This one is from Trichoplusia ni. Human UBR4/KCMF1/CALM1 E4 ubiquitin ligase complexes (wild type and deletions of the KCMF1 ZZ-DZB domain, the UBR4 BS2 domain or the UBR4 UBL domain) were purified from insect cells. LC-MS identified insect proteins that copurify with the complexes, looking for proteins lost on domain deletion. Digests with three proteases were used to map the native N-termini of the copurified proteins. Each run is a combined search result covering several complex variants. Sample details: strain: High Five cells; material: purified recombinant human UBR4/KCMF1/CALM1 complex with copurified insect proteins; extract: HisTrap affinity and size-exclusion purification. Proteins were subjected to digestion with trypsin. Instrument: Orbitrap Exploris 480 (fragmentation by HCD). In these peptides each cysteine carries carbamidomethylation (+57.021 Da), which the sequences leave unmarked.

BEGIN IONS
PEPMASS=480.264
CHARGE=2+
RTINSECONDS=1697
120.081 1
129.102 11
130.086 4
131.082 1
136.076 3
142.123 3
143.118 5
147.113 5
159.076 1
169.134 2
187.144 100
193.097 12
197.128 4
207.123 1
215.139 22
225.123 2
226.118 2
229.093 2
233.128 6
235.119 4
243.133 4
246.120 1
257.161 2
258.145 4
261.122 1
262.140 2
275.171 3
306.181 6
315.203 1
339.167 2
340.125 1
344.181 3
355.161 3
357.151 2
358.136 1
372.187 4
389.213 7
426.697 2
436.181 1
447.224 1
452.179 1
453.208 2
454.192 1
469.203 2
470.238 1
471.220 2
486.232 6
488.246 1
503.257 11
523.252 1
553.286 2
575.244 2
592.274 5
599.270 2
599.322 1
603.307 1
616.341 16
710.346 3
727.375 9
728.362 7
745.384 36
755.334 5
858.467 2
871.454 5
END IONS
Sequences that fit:
* TLEINNQK (confidence 0.99)
PTMs: none
Chemical formula: C40H70N12O15
Calculated monoisotopic mass: 958.5084 Da
Share of listed intensity explained: 73%
Organism: Trichoplusia ni
Observed mass: 958.513 Da
Stretches of unproven order: none
Interpreted peaks: 147.113 is y1, 275.171 is y2, 389.213 is y3, 503.257 is y4, 616.341 is y5, 745.384 is y6, 858.467 is y7, 215.139 is b2, 344.181 is b3, 129.102 is y1-H2O, 130.086 is y1-NH3, 257.161 is y2-H2O, 258.145 is y2-NH3, 372.187 is y3-NH3, 486.232 is y4-NH3, 727.375 is y6-H2O, 728.362 is y6-NH3, 197.128 is b2-H2O, 187.144 is a2, 225.123 is int LE-H2O, 229.093 is int NN, 243.133 is int LE, 357.151 is int NNQ, 470.238 is int INNQ, 471.220 is int EINN